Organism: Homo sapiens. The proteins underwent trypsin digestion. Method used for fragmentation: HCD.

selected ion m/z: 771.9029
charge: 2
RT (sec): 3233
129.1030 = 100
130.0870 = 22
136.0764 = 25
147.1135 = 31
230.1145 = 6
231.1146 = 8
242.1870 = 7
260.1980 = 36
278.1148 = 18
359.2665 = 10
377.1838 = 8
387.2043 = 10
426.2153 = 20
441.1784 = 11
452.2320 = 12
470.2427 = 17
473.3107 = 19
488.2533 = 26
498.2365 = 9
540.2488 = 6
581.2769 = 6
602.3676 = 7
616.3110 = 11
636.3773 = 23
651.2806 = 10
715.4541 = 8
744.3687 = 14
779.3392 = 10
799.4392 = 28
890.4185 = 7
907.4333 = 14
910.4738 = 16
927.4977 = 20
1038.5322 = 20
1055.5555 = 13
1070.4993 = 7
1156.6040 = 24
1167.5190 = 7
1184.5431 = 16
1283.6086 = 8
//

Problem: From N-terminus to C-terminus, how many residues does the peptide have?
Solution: Length: 12 residues.

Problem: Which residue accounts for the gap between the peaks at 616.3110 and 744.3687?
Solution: The gap comes to 128.0577. The residue that fits is glutamine (Q), residue mass 128.0586.

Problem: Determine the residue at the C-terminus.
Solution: Lysine, symbol K.

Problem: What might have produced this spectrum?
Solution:
1) [-17.0265]-QFKTQQYYNVLK - 0.99

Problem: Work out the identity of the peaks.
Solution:
129.1030	y1-H2O
130.0870	y1-NH3
136.0764	immonium Y
147.1135	y1
230.1145	int TQ
231.1146	a2
242.1870	y2-H2O
260.1980	y2
278.1148	int YN
359.2665	y3
377.1838	int YNV
387.2043	b3
441.1784	int YYN
470.2427	b4-H2O
473.3107	y4
488.2533	b4
540.2488	int YYNV
616.3110	b5
636.3773	y5
744.3687	b6
799.4392	y6
907.4333	b7
910.4738	y7-NH3
927.4977	y7
1038.5322	y8-NH3
1055.5555	y8
1070.4993	b8
1156.6040	y9
1167.5190	b9-NH3
1184.5431	b9
1283.6086	b10

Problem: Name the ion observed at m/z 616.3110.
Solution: It is b5 at m/z 616.3110: the first 5 residues (QFKTQ), charge 1+.

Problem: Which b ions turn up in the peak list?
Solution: b3, b4, b5, b6, b7, b8, b9 and b10.